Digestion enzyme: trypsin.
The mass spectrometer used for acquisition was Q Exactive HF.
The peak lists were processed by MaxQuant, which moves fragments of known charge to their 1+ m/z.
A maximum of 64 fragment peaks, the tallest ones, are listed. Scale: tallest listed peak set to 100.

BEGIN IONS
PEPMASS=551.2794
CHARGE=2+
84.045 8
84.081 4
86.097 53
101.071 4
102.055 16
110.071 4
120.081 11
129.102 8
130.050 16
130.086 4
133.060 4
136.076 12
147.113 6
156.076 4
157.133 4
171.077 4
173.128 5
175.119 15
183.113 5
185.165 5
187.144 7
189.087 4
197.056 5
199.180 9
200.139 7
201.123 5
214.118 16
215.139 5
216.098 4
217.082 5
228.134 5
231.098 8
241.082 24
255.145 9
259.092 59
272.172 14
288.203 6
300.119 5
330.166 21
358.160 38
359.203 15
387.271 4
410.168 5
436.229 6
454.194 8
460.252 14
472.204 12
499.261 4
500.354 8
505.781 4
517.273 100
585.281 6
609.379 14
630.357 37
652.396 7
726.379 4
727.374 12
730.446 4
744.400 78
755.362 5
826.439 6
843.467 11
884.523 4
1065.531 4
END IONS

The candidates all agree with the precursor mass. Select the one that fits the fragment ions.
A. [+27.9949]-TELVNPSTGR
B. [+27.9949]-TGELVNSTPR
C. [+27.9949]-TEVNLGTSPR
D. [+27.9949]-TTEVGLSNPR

[+27.9949]-TEVNLGTSPR, option C. The b and y ions that match come to 6 for A, 4 for B, 12 for C and 5 for D.

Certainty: strong
Fragment ions:
mz,ion
84.045,imm E-H2O
86.097,imm L/I
102.055,a1
130.050,b1
171.077,int TS-H2O
175.119,y1
189.087,int TS
200.139,int NL-CO
214.118,int VN
228.134,int NL
231.098,a2
241.082,b2-H2O
255.145,y2-NH3
259.092,b2
272.172,y2
330.166,a3
358.160,b3
359.203,y3
454.194,b4-H2O
460.252,y4
472.204,b4
499.261,y5-H2O
517.273,y5
630.357,y6
727.374,y7-NH3
744.400,y7
826.439,y8-NH3
843.467,y8